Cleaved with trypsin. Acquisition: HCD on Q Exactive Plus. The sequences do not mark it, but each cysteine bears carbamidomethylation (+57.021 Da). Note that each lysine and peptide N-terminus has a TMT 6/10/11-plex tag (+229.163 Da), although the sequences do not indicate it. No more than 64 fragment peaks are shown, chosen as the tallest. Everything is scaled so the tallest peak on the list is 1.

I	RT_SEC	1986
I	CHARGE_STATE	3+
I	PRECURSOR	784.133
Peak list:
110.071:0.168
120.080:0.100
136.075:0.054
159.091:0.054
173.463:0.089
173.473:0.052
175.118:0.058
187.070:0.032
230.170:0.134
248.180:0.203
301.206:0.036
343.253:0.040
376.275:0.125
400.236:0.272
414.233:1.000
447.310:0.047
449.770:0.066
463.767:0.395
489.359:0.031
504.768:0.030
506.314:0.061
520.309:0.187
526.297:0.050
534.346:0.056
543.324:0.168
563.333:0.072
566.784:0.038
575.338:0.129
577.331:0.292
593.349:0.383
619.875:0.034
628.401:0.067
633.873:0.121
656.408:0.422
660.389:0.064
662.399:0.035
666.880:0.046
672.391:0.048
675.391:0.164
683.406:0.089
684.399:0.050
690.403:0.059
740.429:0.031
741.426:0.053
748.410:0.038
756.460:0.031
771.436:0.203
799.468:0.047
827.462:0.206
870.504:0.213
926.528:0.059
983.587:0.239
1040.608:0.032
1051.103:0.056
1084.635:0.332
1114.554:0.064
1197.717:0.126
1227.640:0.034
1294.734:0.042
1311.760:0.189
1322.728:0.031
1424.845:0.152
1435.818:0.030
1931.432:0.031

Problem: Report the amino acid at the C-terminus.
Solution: Arginine, R.

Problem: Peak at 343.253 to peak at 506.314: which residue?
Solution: A difference of 163.061 is observed; it matches tyrosine (Y), residue mass 163.063.

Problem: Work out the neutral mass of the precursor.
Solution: (m/z − 1.00728) × 3 = 2349.377 Da.

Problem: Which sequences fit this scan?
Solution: IYSPHVLNLTLVDLPGLTR 0.90

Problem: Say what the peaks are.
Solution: 110.071 (imm H) | 136.075 (imm Y) | 175.118 (y1) | 230.170 (cleaved tag) | 343.253 (b1) | 414.233 (b5(2+)) | 463.767 (b6(2+)) | 506.314 (b2) | 520.309 (b7(2+)) | 526.297 (y5-17) | 543.324 (y5) | 575.338 (b3-18) | 577.331 (b8(2+)) | 593.349 (b3) | 633.873 (b9(2+)) | 656.408 (y6) | 672.391 (b4-18) | 675.391 (b10-18(2+)) | 684.399 (b10(2+)) | 690.403 (b4) | 771.436 (y7) | 799.468 (a5) | 827.462 (b5) | 870.504 (y8) | 926.528 (b6) | 983.587 (y9) | 1084.635 (y10) | 1197.717 (y11) | 1294.734 (y12-17) | 1311.760 (y12) | 1424.845 (y13)

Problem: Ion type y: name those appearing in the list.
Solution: y1, y5, y6, y7, y8, y9, y10, y11, y12 and y13.